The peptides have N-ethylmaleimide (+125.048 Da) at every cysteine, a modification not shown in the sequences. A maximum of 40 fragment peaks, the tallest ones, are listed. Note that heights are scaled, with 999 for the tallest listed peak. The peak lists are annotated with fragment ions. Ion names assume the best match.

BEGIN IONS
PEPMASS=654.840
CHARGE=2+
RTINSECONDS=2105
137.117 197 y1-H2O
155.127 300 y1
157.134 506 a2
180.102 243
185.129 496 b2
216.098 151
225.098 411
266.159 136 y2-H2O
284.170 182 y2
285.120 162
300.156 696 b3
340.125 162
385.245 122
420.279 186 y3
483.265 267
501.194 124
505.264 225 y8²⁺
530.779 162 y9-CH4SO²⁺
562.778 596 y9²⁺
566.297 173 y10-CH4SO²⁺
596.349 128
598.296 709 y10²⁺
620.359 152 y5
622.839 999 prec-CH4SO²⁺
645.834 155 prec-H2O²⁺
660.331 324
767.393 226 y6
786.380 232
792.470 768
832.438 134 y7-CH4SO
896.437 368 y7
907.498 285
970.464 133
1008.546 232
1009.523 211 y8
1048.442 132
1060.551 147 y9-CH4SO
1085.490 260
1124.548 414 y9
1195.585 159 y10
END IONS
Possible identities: {"IADLEM[+15.9949]AEK[+8.0142]EK[+8.0142]": 0.99}
PTMs: oxidation on M6, a heavy SILAC label on K9 and a heavy SILAC label on K11
Elemental formula: C42[13C]12H93N9[15N]4O21S
Calculated monoisotopic mass: 1307.6614 Da
Explained intensity: 65%
Bond coverage: 9 of 10
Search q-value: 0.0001
Protein match: T-complex protein 1 subunit beta (CCT2, Q9W392)
Protein positions: 264-274
Protein's organism: Drosophila melanogaster
Precursor neutral mass: 1307.665 Da
Residues whose order the peaks leave open: A7-E8

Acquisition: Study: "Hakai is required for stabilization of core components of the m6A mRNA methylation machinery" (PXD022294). The sample comes from Drosophila melanogaster. Experimental condition: strain: S2R+; material: cells; silac mix: Hakai knockdown (heavy) vs lacZ control knockdown (light), forward. Protein cleavage by trypsin. Mass spectrometer Q Exactive Plus, fragmentation HCD.